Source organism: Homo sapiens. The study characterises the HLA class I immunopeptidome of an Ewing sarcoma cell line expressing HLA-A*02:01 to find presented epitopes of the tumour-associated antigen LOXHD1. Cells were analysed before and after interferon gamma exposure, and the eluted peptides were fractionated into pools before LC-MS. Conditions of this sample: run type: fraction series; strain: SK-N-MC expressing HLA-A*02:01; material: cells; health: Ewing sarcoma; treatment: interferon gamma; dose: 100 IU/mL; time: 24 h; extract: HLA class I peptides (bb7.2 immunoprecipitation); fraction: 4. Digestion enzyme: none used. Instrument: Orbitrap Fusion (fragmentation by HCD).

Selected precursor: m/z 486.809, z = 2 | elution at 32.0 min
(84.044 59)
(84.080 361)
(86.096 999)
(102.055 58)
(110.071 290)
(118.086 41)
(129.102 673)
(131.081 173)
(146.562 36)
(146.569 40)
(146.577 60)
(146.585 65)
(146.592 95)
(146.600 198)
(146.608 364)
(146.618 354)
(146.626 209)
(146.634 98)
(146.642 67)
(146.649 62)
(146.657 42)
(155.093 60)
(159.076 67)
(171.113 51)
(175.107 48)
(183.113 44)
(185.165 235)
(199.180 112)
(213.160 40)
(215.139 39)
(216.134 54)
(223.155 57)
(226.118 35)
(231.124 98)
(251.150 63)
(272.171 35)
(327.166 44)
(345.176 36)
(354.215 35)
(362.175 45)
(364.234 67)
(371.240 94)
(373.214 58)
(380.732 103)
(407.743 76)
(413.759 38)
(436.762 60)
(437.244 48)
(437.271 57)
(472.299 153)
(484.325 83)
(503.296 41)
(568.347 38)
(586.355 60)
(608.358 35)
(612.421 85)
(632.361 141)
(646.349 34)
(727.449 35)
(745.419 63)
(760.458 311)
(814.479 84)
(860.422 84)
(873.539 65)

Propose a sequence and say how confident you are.
VLKSKELGV
Confidence in the match: 0.95
Not ruled out: none in contention

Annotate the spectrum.
118.086: y1
175.107: y2
632.361: y6
760.458: y7
380.732: y7^2
873.539: y8
437.271: y8^2
213.160: b2
185.165: a2
327.166: int. SKE-H2O
345.176: int. SKE
84.044: E-H2O immonium
84.080: K-NH3 immonium
86.096: L/I immonium
102.055: E immonium

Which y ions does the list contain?
y1, y2, y6, y7 and y8.

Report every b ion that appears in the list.
b2.

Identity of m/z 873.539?
The ion y8 gives the peak at m/z 873.539; it corresponds to the last 8 residues (LKSKELGV), charge 1+.

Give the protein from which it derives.
Bifunctional methylenetetrahydrofolate dehydrogenase/cyclohydrolase, mitochondrial (MTHFD2, P13995), residues 339 to 347.